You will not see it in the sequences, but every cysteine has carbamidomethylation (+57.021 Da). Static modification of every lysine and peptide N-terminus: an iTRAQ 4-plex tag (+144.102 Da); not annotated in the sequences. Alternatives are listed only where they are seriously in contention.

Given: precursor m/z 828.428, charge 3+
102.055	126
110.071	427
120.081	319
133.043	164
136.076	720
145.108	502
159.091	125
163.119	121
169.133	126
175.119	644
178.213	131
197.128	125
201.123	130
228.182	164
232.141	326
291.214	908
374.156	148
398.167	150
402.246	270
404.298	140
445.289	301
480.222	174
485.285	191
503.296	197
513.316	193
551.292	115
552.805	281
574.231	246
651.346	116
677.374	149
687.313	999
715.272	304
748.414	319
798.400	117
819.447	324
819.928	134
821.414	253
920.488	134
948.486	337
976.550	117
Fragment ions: 291.214 = y1 +K, 821.414 = y6, 920.488 = y7 +V, 552.805 = y9++ +LA, 677.374 = b6, 748.414 = b7 +A, 819.447 = b8 +A, 948.486 = b9 +E, 102.055 = immonium E, 133.043 = immonium C(cam), 136.076 = immonium Y, 145.108 = whole tag
Peptide call: VVYGGGAAEISCALAVSQEADK - very likely
Molecular formula: C101[13C]6H175N27[15N]2O36S | Theoretical neutral mass: 2482.2617 Da | Taxon: Mus musculus | Stretches of unproven order: V1-G6, I10-A13, L14-A15, S17-D21

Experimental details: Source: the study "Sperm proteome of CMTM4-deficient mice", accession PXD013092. Sample from Mus musculus. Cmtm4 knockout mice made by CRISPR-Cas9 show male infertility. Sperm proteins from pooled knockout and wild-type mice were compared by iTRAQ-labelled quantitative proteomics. Conditions of this sample: material: sperm; itraq mix: Cmtm4 knockout and wild type. The proteins were cleaved with trypsin. Measured on Q Exactive.